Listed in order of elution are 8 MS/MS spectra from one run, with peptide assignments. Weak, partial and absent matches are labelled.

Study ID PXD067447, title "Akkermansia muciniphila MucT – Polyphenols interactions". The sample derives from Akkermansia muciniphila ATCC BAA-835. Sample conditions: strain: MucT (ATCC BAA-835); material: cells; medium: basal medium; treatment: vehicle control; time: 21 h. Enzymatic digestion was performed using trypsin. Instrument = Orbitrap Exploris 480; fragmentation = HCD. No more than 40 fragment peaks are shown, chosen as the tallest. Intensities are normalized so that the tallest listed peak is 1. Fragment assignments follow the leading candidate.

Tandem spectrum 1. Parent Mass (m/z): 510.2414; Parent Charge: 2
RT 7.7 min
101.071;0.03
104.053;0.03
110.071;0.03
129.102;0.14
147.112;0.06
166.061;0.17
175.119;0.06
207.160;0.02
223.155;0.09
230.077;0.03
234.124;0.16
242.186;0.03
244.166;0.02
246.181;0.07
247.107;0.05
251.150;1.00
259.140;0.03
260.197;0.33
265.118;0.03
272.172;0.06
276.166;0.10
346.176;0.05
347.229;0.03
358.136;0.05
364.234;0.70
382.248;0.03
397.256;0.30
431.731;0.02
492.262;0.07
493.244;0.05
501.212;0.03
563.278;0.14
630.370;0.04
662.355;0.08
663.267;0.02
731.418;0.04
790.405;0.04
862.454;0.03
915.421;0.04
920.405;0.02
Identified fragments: y1 (175.119), y2 (276.166), y5 (563.278), y7 (790.405), b2 (230.077), b3 (358.136), y2-NH3 (259.140), Imm-Q (101.071)
Possible peptides:
#1 NDQVATDTR, 90%
PTMs: none
Theoretical neutral mass: 1018.4680 Da
Mass error: +0.3 ppm
Explained intensity: 11%
Organism: Akkermansia muciniphila

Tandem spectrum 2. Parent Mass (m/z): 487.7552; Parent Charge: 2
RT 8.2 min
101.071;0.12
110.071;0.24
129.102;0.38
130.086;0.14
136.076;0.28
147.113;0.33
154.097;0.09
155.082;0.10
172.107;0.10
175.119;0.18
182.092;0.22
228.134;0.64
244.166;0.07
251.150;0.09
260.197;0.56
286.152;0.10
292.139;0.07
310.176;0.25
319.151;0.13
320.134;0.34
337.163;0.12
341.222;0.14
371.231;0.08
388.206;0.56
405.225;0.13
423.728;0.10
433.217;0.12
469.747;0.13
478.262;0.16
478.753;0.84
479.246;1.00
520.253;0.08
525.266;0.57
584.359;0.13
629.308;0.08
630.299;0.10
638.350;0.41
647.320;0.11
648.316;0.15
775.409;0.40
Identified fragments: y1 (147.113), y2 (310.176), y4 (525.266), y5 (638.350), y6 (775.409), y6++ (388.206), y7++ (423.728), b3 (337.163), y1-H2O (129.102), y1-NH3 (130.086), b2-H2O (182.092), b3-H2O (319.151), b3-NH3 (320.134), b4-NH3 (433.217), b5-NH3 (520.253), b6-H2O (647.320), b6-NH3 (648.316), a1 (101.071), a2 (172.107), prec-H2O++ (478.753), prec-NH3++ (479.246), internal HI (251.150), Imm-H (110.071), Imm-Y (136.076)
Possible peptides:
#1 QAHISQYK, 99%
PTMs: none
Theoretical neutral mass: 973.4981 Da
Mass error: -2.3 ppm
Explained intensity: 72%
Organism: Akkermansia muciniphila

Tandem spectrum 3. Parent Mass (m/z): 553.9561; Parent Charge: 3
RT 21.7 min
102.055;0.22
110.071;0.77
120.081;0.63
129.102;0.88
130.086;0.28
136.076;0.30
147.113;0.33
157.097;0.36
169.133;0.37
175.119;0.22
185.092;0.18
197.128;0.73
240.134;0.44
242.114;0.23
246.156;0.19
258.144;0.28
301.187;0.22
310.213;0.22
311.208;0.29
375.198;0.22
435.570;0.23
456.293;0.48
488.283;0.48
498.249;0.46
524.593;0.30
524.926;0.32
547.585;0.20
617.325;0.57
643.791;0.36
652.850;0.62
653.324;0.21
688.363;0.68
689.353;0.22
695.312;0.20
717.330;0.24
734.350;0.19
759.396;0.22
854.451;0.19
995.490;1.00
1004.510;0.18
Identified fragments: y1 (175.119), y2 (246.156), y3 (375.198), y4 (488.283), y5 (617.325), y6 (688.363), y7 (759.396), y10 (1004.510), Imm-E (102.055)
Possible peptides:
#1 DGKILETGSAAELEAR, 99%
PTMs: none
Theoretical neutral mass: 1658.8475 Da
Mass error: -0.6 ppm
Explained intensity: 20%
Organism: Akkermansia muciniphila

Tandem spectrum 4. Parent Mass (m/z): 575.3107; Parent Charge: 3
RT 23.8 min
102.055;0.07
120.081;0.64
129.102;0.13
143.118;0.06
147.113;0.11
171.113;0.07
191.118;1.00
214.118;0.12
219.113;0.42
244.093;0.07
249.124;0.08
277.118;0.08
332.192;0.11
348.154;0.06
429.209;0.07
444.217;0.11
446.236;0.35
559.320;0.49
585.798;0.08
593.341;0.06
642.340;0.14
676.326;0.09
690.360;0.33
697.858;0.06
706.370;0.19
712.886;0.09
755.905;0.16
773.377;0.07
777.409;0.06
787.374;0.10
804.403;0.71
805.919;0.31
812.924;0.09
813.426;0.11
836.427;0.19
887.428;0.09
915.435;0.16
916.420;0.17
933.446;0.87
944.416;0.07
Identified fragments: y1 (147.113), y13++ (712.886), y14++ (777.409), y15++ (805.919), b2 (171.113), b13++ (676.326), y1-H2O (129.102), a2 (143.118), Imm-E (102.055)
Possible peptides:
#1 LGEGNKAHEMVQGLLK, 90%
#2 VNVQINGTWHRFPR, 5%
PTMs: none
Theoretical neutral mass: 1722.9087 Da
Mass error: +0.9 ppm
Explained intensity: 12%
Organism: Akkermansia muciniphila
Probably co-isolated: AFENMLNNAK, 2+, precursor 576.28. Ions: b2 (219.113), y3 (332.192), b3 (348.154), y4 (446.236), y5 (559.320), y6 (690.360), y7 (804.403), y8 (933.446)

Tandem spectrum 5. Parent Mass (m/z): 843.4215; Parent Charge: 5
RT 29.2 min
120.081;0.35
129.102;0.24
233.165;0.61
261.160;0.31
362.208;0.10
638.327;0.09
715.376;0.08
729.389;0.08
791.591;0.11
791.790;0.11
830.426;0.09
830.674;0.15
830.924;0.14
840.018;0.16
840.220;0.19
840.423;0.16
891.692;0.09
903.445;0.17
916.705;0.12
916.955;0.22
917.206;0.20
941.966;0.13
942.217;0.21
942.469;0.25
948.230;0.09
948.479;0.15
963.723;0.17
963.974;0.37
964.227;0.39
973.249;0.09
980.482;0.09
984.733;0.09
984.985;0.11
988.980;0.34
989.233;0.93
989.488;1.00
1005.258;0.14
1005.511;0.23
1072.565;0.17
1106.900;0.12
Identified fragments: y12++ (638.327), y17++ (903.445), y20++ (1072.565), y20+++ (715.376), y31+++ (1106.900), b2 (261.160), b3 (362.208), y1-H2O (129.102), a2 (233.165), prec-NH3^5 (840.018), Imm-F (120.081), prec-NH3^5 13C (840.220), prec-NH3^5 13C2 (840.423)
Possible peptides:
#1 FLTSTTDEPGKAHYGMIGYPLKNTLSDNGDVNRGICSIK, 60%

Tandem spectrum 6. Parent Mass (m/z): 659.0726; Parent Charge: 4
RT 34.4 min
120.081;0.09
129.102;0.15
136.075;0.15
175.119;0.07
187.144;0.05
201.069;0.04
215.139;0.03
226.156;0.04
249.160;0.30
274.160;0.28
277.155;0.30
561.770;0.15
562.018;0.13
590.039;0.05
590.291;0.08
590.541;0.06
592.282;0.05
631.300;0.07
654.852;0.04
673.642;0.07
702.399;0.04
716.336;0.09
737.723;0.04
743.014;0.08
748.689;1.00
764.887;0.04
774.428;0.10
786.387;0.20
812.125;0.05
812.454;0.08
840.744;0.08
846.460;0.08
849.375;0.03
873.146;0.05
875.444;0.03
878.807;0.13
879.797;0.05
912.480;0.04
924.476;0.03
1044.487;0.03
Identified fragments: y1 (175.119), y4++ (274.160), y12++ (764.887), y14+++ (592.282), y16+++ (673.642), y17+++ (716.336), y18+++ (748.689), y18++++ (561.770), y19+++ (786.387), y19++++ (590.039), y20+++ (840.744), b2 (277.155), a2 (249.160), internal TL-CO (187.144), internal TL (215.139), internal PK (226.156), Imm-F (120.081), Imm-Y (136.075), y18++++ 13C (562.018), y19++++ 13C (590.291), y19++++ 13C2 (590.541)
Possible peptides:
#1 IYLPKEDMDRFGYTLEDLRCR, 90%
PTMs: none
Theoretical neutral mass: 2632.2778 Da
Mass error: -6.3 ppm
Explained intensity: 74%
Organism: Akkermansia muciniphila

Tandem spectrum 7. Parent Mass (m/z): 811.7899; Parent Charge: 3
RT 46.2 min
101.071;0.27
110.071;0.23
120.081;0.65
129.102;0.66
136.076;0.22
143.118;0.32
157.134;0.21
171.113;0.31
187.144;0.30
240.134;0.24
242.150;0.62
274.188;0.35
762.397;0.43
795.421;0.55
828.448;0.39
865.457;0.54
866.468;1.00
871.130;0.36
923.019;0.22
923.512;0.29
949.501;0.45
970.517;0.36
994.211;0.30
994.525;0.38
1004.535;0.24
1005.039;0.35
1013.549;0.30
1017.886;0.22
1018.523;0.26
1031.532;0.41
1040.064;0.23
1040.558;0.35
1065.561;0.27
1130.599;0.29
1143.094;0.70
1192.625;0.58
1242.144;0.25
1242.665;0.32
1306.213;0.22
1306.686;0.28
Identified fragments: y2 (274.188), y9 (1031.532), y10 (1130.599), y16++ (866.468), y17++ (923.019), y18++ (1004.535), y19++ (1040.064), b2 (171.113), b3 (242.150), a2 (143.118), internal PAA (240.134), Imm-Y (136.076), y18++ 13C (1005.039), y19++ 13C (1040.558)
Possible peptides:
#1 GIALAYLPAAYAKVGTELEIDVR, 90%
PTMs: none
Theoretical neutral mass: 2432.3315 Da
Mass error: +6.7 ppm
Explained intensity: 35%
Organism: Akkermansia muciniphila

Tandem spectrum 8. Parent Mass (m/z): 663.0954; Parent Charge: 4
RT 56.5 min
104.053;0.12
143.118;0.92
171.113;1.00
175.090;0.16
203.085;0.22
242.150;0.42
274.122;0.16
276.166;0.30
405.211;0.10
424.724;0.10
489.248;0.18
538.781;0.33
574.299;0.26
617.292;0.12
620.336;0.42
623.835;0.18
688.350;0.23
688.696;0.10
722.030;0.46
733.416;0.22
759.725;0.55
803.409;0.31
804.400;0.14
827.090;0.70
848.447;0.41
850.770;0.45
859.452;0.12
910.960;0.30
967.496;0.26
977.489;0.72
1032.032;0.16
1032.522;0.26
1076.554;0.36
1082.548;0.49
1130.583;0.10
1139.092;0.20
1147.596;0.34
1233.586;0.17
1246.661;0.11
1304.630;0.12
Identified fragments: y2 (276.166), y3 (405.211), y5 (620.336), y6 (733.416), y7 (848.447), y7++ (424.724), y8 (977.489), y8++ (489.248), y9 (1076.554), y9++ (538.781), y10 (1147.596), y10++ (574.299), y11 (1246.661), y11++ (623.835), y12++ (688.350), y15++ (859.452), y16++ (910.960), y17++ (967.496), y18++ (1032.032), y19++ (1082.548), y19+++ (722.030), y20++ (1139.092), y20+++ (759.725), y21+++ (803.409), y22+++ (827.090), y23+++ (850.770), b2 (171.113), b3 (242.150), a2 (143.118), internal AM-CO (175.090), internal AM (203.085), internal AAM (274.122), Imm-M (104.053)
Possible peptides:
#1 VAAMLTELCKDVEVAVEDISKETR, 99%
PTMs: none
Theoretical neutral mass: 2648.3401 Da
Mass error: +4.7 ppm
Explained intensity: 92%
Organism: Akkermansia muciniphila